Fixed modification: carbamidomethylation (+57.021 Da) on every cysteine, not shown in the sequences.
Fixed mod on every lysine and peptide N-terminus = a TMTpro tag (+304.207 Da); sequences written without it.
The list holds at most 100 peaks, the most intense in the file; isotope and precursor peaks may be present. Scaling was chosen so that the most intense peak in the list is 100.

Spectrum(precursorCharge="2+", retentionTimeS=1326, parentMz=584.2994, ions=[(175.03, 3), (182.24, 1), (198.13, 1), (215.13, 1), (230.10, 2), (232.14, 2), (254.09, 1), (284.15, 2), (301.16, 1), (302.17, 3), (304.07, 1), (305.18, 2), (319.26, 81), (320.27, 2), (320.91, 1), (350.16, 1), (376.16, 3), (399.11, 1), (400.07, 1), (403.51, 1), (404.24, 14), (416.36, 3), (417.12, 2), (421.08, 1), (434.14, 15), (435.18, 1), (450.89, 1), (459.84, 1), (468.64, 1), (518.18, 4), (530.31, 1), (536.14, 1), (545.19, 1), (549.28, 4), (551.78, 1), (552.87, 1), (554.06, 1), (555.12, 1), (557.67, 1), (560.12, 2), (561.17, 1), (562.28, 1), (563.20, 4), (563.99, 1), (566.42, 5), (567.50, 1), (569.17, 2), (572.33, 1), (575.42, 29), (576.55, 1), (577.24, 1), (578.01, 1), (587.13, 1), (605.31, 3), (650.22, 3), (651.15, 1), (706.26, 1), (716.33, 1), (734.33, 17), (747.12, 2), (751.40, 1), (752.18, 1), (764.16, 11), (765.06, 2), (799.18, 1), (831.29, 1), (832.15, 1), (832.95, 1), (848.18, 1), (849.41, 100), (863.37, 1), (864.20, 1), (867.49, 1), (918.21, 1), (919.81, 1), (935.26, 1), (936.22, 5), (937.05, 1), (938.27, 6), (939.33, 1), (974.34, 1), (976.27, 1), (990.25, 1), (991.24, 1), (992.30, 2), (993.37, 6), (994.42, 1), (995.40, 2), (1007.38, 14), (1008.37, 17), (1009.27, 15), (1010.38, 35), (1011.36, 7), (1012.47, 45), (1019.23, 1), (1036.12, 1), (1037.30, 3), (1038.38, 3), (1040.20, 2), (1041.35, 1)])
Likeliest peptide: VNSEDSGR
Est. probability: 0.99
Modifications: only the fixed ones
Theoretical neutral mass: 1166.5852 Da
Share of listed intensity explained: 57%
Source protein: Myomesin-3 (MYOM3, Q5VTT5)
Protein positions: 1397-1404
Protein's organism: Homo sapiens
Neutral mass: 1166.584 Da
Fragment annotation: {"175.03": "y(1)", "302.17": "y(3)-17", "319.26": "y(3)", "376.16": "a(1)", "404.24": "b(1)", "434.14": "y(4)", "435.18": "y(4) iso1", "518.18": "b(2)", "563.20": "y(5)", "575.42": "p-18^2", "605.31": "b(3)", "650.22": "y(6)", "651.15": "y(6) iso1", "734.33": "b(4)", "764.16": "y(7)", "765.06": "y(7) iso1", "849.41": "b(5)", "993.37": "b(7)", "994.42": "b(7) iso1"}

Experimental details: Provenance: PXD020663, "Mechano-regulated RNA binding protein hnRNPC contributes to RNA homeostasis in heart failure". Organism of origin: Homo sapiens. The protease used was trypsin. Acquisition: CID on Orbitrap Fusion Lumos. Expect fragment mass errors of up to 0.5 m/z.